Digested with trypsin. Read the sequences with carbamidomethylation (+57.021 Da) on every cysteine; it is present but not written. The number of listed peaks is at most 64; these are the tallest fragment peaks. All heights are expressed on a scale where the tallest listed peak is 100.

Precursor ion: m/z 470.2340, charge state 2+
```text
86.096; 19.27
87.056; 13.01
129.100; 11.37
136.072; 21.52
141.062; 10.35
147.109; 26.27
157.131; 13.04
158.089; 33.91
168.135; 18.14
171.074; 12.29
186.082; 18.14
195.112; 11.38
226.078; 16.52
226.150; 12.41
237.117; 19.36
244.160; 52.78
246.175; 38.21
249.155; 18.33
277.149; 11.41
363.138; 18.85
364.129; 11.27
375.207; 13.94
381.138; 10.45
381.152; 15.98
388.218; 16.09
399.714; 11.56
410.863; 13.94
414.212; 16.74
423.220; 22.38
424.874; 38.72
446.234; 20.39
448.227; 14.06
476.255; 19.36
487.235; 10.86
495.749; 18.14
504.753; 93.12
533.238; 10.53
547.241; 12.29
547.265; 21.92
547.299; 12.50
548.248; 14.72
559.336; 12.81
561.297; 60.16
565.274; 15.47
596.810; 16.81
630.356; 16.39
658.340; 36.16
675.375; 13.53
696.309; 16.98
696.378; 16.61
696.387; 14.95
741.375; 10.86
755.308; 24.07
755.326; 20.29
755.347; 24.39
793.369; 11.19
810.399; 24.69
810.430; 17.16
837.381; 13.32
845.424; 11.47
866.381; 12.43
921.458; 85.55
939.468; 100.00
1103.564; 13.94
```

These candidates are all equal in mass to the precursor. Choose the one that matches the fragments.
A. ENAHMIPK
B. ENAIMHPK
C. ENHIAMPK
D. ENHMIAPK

(C)
Totals of matched b and y ions: 4 for A, 4 for B, 8 for C and 6 for D.

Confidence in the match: near certain, 99%
Marked peaks:
375.207,y3
559.336,y5
696.387,y6
810.430,y7
381.152,b3
565.274,b5
696.309,b6
793.369,b7
363.138,b3-H2O
364.129,b3-NH3
547.265,b5-H2O
548.248,b5-NH3
939.468,prec
86.096,L/I immonium
87.056,N immonium